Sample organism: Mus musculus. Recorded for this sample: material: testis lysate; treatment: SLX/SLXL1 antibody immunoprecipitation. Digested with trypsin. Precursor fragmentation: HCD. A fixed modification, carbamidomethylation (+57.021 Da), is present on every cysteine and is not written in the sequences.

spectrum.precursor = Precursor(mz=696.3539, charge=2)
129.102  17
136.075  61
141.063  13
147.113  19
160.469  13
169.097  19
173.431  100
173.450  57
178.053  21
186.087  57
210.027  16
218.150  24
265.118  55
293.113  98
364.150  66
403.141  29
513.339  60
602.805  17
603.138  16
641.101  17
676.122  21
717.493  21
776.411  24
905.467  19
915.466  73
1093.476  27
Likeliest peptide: YEAICNQPVVAK
Probability correct: 99%
Chemical formula: C61H98N16O19S; Theoretical neutral mass: 1390.6915 Da; Share of listed intensity explained: 52%; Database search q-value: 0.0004; Organism: Mus musculus; Precursor neutral mass: 1390.693 Da; Order not fixed by the main ion series: Y1-E2, C5-Q7, P8-V10
Labelled peaks: b2 at 293.113; y8 at 915.466; b3 at 364.150; imm(Y) at 136.075; y5 at 513.339; a2 at 265.118; internal CNQ at 403.141; y2 at 218.150; y1 at 147.113; y1-H2O at 129.102